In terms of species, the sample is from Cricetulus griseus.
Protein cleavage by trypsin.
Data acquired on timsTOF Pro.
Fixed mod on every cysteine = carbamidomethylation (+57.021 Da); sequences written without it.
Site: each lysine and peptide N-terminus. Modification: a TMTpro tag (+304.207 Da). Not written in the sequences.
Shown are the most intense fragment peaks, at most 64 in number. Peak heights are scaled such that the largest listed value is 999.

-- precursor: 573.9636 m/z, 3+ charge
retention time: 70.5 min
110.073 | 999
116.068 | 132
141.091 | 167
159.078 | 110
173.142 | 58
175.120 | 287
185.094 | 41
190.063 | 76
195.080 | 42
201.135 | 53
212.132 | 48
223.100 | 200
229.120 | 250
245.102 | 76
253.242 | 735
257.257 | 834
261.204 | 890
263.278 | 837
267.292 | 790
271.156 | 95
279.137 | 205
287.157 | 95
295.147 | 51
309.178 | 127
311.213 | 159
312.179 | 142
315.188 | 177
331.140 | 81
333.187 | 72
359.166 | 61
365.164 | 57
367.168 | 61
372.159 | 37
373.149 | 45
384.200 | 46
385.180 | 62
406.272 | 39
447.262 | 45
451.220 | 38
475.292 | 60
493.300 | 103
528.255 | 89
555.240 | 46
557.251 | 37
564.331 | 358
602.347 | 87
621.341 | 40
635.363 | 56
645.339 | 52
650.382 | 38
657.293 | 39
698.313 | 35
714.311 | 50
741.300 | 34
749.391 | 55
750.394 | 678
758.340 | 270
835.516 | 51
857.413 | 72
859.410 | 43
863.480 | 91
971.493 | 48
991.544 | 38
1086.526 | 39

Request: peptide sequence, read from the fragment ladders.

Neutral precursor mass: 1718.869 Da, from m/z 573.9636 at charge 3+.

In the y series, reading runs from the C-terminus and begins at water plus a proton (19.018):
y1 175.120: +156.102 = R
y2 312.179: +137.059 = H
y4 528.255: +216.076 = a gap consistent with D + T, or E + S
y5 657.293: +129.038 = E
y6 758.340: +101.047 = T
y7 857.413: +99.073 = V
Gap between the last y ion and the whole peptide (MH+): 862.46 = residues left unassigned

b ions in order from the N-terminus, measured from a proton (1.007):
b2 493.300: +492.293 = a gap consistent with S + T, after taking off the terminal +304.21
b3 564.331: +71.031 = A
b4 635.363: +71.032 = A
b5 750.394: +115.031 = D
b6 863.480: +113.086 = L/I

From these steps alone: <gap 492.293>AADLVTE<gap 216.076>HR. Read L as L or I.

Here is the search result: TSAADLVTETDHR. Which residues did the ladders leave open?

The gap of 492.293 is [TMTpro]-TS, calculated 492.287.
The gap of 216.076 is TD, calculated 216.075.
Its calculated mass is 1718.876 Da, and the precursor gives 1718.869.

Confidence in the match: 99%
Annotation:
- immonium H, 110.073
- b5, 750.394
- b3, 564.331
- y1, 175.120
- y6, 758.340
- y2, 312.179
- b2, 493.300
- b6, 863.480
- y4, 528.255
- y7, 857.413
- b2-18, 475.292
- b4, 635.363
- y2-17, 295.147
- y5, 657.293